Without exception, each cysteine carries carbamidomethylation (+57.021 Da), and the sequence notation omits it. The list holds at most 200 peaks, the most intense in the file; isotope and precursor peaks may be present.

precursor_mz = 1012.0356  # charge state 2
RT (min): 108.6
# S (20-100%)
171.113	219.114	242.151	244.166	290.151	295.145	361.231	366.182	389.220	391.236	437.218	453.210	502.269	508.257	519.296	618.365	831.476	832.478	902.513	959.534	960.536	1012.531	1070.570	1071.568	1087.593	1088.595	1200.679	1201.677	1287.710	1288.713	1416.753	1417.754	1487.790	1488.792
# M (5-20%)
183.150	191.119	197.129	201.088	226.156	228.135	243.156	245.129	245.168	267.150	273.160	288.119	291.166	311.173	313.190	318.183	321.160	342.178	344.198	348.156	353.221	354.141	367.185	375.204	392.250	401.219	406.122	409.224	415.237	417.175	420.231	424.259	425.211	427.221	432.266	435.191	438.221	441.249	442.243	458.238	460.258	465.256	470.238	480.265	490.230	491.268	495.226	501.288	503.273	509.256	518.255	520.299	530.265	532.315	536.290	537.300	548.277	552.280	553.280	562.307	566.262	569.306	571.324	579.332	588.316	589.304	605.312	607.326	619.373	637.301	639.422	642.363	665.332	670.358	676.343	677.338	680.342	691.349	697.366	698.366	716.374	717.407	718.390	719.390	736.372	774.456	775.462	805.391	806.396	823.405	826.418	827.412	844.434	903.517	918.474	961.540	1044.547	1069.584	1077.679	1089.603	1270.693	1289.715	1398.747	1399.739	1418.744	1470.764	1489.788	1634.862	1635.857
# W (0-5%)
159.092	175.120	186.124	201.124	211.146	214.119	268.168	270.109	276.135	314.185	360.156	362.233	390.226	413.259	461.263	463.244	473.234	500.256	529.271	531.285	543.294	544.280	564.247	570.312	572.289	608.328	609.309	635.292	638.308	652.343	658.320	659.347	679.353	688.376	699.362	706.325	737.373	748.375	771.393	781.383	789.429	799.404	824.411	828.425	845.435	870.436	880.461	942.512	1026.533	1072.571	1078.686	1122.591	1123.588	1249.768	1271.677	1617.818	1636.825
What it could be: {"VAAFFAESIQGAGGVVQFPK": "99%"}
PTMs: none
Molecular formula: C95H143N23O26
Calculated monoisotopic mass: 2022.0575 Da
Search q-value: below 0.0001
Measured neutral mass: 2022.057 Da
Residues whose order the peaks leave open: V1-A2, G14-V15, P19-K20
Fragment matches: y_2 (244.166), y_3 (391.236), y_4 (519.296), y_5 (618.365), y_7 (774.456), y_8 (831.476), y_9 (902.513), y_10 (959.534), y_11 (1087.593), y_12 (1200.679), y_13 (1287.710), y_14 (1416.753), y_15 (1487.790), y_16 (1634.862), b_2 (171.113), b_3 (242.151), b_4 (389.220), b_5 (536.290), b_6 (607.326), b_7 (736.372), b_8 (823.405), y_2-18 (226.156), y_4-18 (501.288), y_4-17 (502.269), y_10-17 (942.512), y_11-17 (1070.570), y_13-17 (1270.693), y_14-18 (1398.747), y_14-17 (1399.739), y_15-17 (1470.764), b_8-18 (805.391), b_9-18 (918.474), a_6 (579.332), int AF-28 (191.119), int AE (201.088), int SI (201.124), int GGV (214.119), int AF (219.114), int VQ (228.135), int FP (245.129), int FF-28 (267.150), int AES-18 (270.109), int QF (276.135), int AES (288.119), int AAF (290.151), int FF (295.145), int GGVV (313.190), int FAE (348.156), int AFF (366.182), int VQF (375.204), int FAES (435.191), int AAFF (437.218), int FFAE (495.226), b_3 M+1 (243.156), y_2 M+1 (245.168), int AFF M+1 (367.185), b_4 M+1 (390.226), int AAFF M+1 (438.221), y_4-17 M+1 (503.273), y_4 M+1 (520.299), b_6 M+1 (608.328), y_5 M+1 (619.373), b_7 M+1 (737.373), y_7 M+1 (775.462), b_8-18 M+1 (806.396), b_8 M+1 (824.411), y_8 M+1 (832.478), y_9 M+1 (903.517), y_10 M+1 (960.536), y_10 M+2 (961.540), y_11-17 M+1 (1071.568), y_11-17 M+2 (1072.571), y_11 M+1 (1088.595), y_11 M+2 (1089.603), y_12 M+1 (1201.677), y_13 M+1 (1288.713), y_13 M+2 (1289.715), y_14 M+1 (1417.754), y_15 M+1 (1488.792), y_15 M+2 (1489.788), y_16 M+1 (1635.857)
Probably mixed in: MNCMEYAYQLWLQGSK (2+, m/z 1011.45): y_3 (291.166), b_3 (406.122), y_5 (532.315), y_6 (718.390)

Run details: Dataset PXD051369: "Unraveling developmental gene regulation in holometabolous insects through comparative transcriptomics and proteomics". Origin (species): Bombyx mori. Sample conditions: material: whole animal; time: pupa, day 3 post-pupation; stage: pupa. Digestion protease: trypsin. Spectra were acquired by HCD fragmentation; the instrument was Orbitrap Exploris 480.